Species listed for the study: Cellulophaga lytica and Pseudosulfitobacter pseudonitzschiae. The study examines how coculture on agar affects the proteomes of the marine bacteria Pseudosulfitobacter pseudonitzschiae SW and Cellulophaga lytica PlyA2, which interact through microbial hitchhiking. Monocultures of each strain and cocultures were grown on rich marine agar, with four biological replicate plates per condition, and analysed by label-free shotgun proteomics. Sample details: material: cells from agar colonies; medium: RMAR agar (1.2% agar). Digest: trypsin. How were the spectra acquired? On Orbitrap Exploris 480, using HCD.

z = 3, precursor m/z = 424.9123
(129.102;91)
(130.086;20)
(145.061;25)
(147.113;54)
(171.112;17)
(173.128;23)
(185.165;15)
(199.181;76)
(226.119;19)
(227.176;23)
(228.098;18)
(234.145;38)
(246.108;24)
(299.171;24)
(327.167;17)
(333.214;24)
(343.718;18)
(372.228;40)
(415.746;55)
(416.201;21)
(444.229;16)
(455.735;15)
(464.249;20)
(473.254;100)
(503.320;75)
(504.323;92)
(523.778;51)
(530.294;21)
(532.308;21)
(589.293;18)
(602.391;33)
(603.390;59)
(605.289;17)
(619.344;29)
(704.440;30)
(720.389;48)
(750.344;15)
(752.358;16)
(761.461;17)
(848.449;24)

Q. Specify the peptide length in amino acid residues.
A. A total of 12 residues.

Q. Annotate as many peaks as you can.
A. y(1) 147.113, y(5) 532.308, y(6) 619.344, y(7) 720.389, y(8) 848.449, y(9)²⁺ 473.254, y(10)²⁺ 523.778, b(2) 227.176, y(1)-H2O 129.102, y(1)-NH3 130.086, y(9)-H2O²⁺ 464.249, a(2) 199.181, int TPQ 327.167

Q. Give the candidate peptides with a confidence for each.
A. LITPQTSAEGKK (99%)

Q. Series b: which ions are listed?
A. b2.